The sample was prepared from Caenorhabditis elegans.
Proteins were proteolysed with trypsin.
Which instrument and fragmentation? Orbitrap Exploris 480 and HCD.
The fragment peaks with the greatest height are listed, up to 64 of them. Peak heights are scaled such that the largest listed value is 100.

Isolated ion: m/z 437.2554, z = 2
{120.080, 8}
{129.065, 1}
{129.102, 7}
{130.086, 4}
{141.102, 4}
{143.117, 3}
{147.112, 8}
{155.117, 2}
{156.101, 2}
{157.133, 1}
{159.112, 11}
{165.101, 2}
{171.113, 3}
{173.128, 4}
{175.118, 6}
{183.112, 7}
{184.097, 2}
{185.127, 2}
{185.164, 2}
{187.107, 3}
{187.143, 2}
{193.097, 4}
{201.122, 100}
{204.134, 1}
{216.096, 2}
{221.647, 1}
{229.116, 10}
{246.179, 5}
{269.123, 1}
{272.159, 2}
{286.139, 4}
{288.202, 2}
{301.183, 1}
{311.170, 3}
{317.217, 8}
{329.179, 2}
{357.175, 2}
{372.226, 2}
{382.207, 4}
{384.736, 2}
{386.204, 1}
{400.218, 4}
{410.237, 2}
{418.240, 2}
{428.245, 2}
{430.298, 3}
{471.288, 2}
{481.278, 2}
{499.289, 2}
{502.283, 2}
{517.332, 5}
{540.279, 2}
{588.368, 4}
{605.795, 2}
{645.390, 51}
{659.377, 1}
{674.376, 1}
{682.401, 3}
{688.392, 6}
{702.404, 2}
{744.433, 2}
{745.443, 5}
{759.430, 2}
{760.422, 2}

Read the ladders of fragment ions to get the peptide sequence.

The precursor, m/z 437.2554 with charge state 2+, has neutral mass 872.496 Da.

y ladder from the C-terminus, baseline water + proton = 19.018:
y1 147.112: +128.094 = K
y2 246.179: +99.067 = V
y3 317.217: +71.038 = A
y4 430.298: +113.081 = L/I
y5 517.332: +87.034 = S
y6 588.368: +71.036 = A
y7 645.390: +57.022 = G
Between the last y ion and the whole peptide (MH+): 228.11 = a gap (could be D + L/I, or E + V, in either order)

b ladder, starting at 1.007 for a proton, read from the N-terminus:
b2 229.116: +228.109 = a gap (could be D + L/I, or E + V, or M + P, in either order)
b3 286.139: +57.023 = G
b4 357.175: +71.036 = A

These steps get as far as <gap 228.109>GASLAVK, leaving the gaps open. Read L as L or I.

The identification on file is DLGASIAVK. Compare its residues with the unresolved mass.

DL accounts for the 228.109 gap (calc. 228.111).
The whole peptide comes to 872.497 Da, against 872.496 measured.

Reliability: confident
Interpreted peaks: a2+ at 201.122; y7+ at 645.390; b2+ at 229.116; y1+ at 147.112; y3+ at 317.217; y1-H2O+ at 129.102; y2+ at 246.179; y5+ at 517.332; y6+ at 588.368; b3+ at 286.139; y1-NH3+ at 130.086; internal LG-CO at 143.117; internal LG at 171.113; y4+ at 430.298; internal ASI at 272.159; precursor-H2O++ at 428.245; internal GAS at 216.096; a4+ at 329.179; internal IA at 185.127; b4+ at 357.175; internal IA-CO at 157.133; internal GA at 129.065